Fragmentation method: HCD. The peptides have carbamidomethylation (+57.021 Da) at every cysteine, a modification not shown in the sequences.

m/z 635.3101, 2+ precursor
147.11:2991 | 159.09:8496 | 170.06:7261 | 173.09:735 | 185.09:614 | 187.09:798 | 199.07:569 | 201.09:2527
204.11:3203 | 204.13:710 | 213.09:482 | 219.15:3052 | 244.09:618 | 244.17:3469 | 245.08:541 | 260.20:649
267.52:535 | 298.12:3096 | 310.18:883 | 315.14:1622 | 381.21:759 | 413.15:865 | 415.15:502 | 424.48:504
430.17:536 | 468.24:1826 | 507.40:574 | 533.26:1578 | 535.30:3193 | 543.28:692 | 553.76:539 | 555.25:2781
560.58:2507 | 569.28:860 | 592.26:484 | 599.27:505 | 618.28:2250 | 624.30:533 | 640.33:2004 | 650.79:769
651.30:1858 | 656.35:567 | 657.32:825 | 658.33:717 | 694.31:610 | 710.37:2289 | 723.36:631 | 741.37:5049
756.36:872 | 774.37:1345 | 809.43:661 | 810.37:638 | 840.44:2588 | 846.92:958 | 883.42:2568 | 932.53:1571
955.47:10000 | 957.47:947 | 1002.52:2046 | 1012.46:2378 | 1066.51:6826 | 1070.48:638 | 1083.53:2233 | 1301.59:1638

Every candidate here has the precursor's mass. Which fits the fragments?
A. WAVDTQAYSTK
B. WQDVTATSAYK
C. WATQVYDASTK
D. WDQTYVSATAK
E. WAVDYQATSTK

B, i.e. WQDVTATSAYK. Matched b and y ions stand at 3 for A, 11 for B, 2 for C, 4 for D and 2 for E.

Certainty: 99%
Annotated peaks:
147.11  y1
159.09  immonium W
173.09  int TA
244.09  int QD
298.12  b2-NH3
310.18  y2
315.14  b2
381.21  y3
413.15  b3-NH3
430.17  b3
468.24  y4
533.26  y10-H2O^2+
640.33  y6
723.36  y7-H2O
741.37  y7
840.44  y8
955.47  y9
1066.51  y10-NH3
1083.53  y10